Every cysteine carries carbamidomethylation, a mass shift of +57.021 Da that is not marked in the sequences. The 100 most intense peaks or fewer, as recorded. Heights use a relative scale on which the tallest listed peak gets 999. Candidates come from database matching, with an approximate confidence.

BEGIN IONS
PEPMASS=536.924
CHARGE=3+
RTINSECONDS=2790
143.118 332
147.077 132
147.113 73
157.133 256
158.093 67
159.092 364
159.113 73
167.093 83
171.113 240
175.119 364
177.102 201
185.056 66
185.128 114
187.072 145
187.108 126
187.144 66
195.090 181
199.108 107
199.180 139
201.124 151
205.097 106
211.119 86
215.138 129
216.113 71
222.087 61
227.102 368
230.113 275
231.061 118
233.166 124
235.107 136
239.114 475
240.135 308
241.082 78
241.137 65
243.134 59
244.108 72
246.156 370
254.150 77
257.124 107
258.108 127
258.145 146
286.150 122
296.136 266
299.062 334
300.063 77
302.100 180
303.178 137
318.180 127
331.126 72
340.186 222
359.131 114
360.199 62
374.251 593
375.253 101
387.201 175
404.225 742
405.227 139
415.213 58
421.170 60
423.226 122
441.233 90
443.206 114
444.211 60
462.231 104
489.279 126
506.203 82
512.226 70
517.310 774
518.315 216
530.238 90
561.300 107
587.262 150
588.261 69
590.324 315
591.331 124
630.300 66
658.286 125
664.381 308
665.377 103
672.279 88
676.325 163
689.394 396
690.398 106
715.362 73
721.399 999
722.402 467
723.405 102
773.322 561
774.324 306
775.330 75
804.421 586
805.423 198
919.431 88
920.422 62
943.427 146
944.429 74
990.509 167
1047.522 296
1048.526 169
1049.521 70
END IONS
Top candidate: LADDFGWDVTDARK (0.99)
Monoisotopic mass: 1607.7580 Da
Share of listed intensity explained: 22%
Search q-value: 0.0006
Taxon: Madurella mycetomatis
Residues whose order the peaks leave open: L1-A2, D3-F5, A12-R13
Peak labels: 147.113 = y1, 374.251 = y3, 489.279 = y4, 590.324 = y5, 689.394 = y6, 804.421 = y7, 990.509 = y8, 1047.522 = y9, 185.128 = b2, 157.133 = a2, 159.092 = imm. W, 375.253 = y3 iso1, 591.331 = y5 iso1, 690.398 = y6 iso1, 805.423 = y7 iso1, 1048.526 = y9 iso1, 1049.521 = y9 iso2

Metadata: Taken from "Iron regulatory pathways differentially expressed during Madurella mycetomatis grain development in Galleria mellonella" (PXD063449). Species of origin: Madurella mycetomatis. Madurella mycetomatis grain formation was studied in a Galleria mellonella larval infection model by transcriptomics. Recorded for this sample: strain: MM55; material: mycelia; treatment: iron limitation; time: 7 days; medium: iron-deplete yeast nitrogen base with glucose and glutamine, pH 6.5; extract: SDS lysate, FASP tryptic digest. The protein sample was treated with trypsin for digestion. Instrument used: Q Exactive. Fragmentation used: HCD.